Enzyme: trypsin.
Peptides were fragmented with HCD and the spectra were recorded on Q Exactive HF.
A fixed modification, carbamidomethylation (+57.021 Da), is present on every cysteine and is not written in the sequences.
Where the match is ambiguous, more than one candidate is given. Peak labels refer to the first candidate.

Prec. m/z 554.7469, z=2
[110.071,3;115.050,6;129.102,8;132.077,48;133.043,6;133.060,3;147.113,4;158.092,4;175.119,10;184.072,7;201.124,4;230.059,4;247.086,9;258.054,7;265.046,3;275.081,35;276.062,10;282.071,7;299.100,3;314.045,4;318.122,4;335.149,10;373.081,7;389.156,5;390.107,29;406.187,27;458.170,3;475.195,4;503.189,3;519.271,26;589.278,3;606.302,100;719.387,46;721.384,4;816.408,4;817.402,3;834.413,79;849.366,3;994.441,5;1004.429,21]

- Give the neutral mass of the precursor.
  Result 1107.479 Da; calc: (m/z − 1.00728) × 2.

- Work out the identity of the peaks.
  y1 +R at 175.119, y2 +C at 335.149, y3 +A at 406.187, y4 +L at 519.271, y5 +S at 606.302, y6 +I at 719.387, y7 +D at 834.413, y8 +C at 994.441, b2 +NC at 275.081, b3 +D at 390.107, b4 +I at 503.189, y1-NH3 at 158.092, y2-NH3 at 318.122, y3-NH3 at 389.156, y5-NH3 at 589.278, y7-H2O at 816.408, b2-NH3 at 258.054, b3-NH3 at 373.081, a2 at 247.086, a4 at 475.195, internal IS at 201.124, immonium C(cam) at 133.043

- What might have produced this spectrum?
  NCDISLACR
Certainty: 0.99
Alternative assignments: none

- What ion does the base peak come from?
  m/z 606.302: y5, the last 5 residues (SLACR), charge 1+.

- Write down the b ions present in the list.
  b2, b3 and b4.

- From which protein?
  Aldehyde dehydrogenase family 3 member A2 (F2P81_009120, A0A6A4STS7), residues 222 to 230; number of other genes with the same peptide: 2.

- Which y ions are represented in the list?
  y1, y2, y3, y4, y5, y6, y7 and y8.